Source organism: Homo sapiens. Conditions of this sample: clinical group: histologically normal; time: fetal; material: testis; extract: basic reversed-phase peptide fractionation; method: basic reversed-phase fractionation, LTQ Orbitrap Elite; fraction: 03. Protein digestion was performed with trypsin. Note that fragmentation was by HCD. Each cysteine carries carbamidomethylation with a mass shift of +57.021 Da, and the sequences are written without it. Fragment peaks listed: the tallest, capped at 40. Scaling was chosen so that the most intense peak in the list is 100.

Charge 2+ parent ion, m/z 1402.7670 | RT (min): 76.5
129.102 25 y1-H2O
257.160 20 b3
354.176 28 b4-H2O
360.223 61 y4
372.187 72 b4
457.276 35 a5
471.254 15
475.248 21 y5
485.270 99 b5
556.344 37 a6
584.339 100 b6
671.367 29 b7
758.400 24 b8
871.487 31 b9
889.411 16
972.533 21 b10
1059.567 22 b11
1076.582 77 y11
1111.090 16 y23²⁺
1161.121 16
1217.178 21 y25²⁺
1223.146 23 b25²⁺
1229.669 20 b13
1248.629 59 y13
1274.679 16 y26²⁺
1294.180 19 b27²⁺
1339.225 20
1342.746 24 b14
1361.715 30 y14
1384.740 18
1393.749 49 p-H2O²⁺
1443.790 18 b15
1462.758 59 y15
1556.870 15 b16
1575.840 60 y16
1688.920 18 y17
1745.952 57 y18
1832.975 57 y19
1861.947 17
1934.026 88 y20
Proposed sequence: AGKDLVSSLTSGLLTIGDRFGGALDAAAK
Confidence: near certain, 99%
Formula: C122H206N34O41; Calculated monoisotopic mass: 2803.5080 Da; Precursor mass error: +4.1 ppm; Bond coverage: 18 of 28; Protein match: ATP-citrate synthase (ACLY, P53396); Location: 916-944; Neutral mass: 2803.519 Da; Order not fixed by the main ion series: A1-K3, G17-D18, R19-L24, A28-K29